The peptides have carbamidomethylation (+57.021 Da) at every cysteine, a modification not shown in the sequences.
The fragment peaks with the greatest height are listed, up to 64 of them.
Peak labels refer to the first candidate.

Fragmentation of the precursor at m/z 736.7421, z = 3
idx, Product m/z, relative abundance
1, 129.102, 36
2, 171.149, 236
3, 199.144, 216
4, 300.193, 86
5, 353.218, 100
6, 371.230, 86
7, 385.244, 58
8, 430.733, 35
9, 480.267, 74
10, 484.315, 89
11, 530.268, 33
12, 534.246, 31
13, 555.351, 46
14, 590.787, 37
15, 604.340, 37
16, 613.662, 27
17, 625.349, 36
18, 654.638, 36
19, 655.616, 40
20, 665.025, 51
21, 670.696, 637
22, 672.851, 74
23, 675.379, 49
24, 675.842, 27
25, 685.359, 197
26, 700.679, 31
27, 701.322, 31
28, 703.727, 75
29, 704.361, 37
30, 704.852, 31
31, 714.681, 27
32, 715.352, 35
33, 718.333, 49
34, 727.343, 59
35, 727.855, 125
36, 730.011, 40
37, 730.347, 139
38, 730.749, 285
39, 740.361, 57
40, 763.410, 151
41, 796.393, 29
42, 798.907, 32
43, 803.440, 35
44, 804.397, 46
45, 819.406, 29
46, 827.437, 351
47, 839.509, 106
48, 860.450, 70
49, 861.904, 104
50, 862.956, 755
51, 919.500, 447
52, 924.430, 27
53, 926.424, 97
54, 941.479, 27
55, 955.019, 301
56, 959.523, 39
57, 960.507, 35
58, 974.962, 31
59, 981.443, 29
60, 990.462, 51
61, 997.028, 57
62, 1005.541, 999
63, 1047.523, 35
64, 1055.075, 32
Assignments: 604.340 -> y5, 675.379 -> y6, 803.440 -> y7, 430.733 -> y8(2+), 959.523 -> y9, 480.267 -> y9(2+), 685.359 -> y13(2+), 763.410 -> y14(2+), 827.437 -> y15(2+), 862.956 -> y16(2+), 919.500 -> y17(2+), 955.019 -> y18(2+), 1005.541 -> y19(2+), 670.696 -> y19(3+), 1055.075 -> y20(2+), 199.144 -> b2, 300.193 -> b3, 371.230 -> b4, 484.315 -> b5, 555.351 -> b6, 839.509 -> b8, 625.349 -> b12(2+), 129.102 -> y1-H2O, 997.028 -> y19-NH3(2+), 353.218 -> b4-H2O, 171.149 -> a2, 385.244 -> int(VTAL)
Assignment: VVTALAQRPPTDVGQAEATRK
Confidence: high
Modified residues: none; Elemental formula: C94H162N30O31; Share of listed intensity explained: 72%; Cleavages seen: 13 of 20; Order not fixed by the main ion series: P9-D12, E17-K21

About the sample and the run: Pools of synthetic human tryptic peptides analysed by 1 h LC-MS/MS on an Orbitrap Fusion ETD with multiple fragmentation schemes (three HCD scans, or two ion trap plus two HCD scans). Experimental condition: run type: standard. Method used for fragmentation: HCD. The peptides are synthetic standards.